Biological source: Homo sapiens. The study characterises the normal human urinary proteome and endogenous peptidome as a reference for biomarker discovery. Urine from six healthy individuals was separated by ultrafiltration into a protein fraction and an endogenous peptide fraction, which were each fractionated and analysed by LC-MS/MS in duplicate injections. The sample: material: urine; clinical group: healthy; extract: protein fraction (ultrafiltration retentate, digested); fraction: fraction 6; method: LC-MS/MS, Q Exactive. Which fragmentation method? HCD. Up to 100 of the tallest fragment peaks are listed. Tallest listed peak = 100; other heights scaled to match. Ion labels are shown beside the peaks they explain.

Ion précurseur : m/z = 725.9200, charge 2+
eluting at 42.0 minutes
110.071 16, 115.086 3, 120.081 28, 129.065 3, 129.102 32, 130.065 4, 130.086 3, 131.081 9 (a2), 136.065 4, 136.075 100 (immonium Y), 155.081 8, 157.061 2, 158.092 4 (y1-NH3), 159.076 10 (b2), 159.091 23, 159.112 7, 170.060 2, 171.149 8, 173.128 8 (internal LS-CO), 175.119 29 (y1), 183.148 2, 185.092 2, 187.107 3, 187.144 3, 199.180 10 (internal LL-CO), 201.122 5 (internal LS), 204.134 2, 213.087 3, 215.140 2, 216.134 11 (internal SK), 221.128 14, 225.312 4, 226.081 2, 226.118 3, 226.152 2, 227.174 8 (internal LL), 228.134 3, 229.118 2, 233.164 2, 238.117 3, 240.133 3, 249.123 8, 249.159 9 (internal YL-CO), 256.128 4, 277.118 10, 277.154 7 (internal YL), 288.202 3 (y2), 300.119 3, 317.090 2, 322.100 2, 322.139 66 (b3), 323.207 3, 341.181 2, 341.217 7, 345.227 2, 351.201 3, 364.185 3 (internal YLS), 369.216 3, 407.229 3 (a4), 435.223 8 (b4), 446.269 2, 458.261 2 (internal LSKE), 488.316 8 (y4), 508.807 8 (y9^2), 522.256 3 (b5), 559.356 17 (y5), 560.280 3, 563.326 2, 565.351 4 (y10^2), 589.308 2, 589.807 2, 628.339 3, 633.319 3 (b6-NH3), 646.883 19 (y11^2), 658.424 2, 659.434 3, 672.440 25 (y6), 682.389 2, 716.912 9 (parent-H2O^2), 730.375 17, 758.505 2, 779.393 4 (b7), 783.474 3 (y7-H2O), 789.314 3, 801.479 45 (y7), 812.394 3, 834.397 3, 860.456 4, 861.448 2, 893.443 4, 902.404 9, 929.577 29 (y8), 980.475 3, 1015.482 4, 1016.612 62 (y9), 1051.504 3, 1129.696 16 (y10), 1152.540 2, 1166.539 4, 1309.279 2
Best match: SAYLSKELASLLR (high, 99%)
Molecular formula: C65H111N17O20; Monoisotopic mass: 1449.8191 Da; Mass error: +4.4 ppm; Share of listed intensity explained: 62%; Backbone bonds with an ion: 10 of 12; Protein match: Alpha-N-acetylglucosaminidase (NAGLU, P54802); Taxon: Homo sapiens; Observed mass: 1449.825 Da; Residues whose order the peaks leave open: S1-A2, S10-L11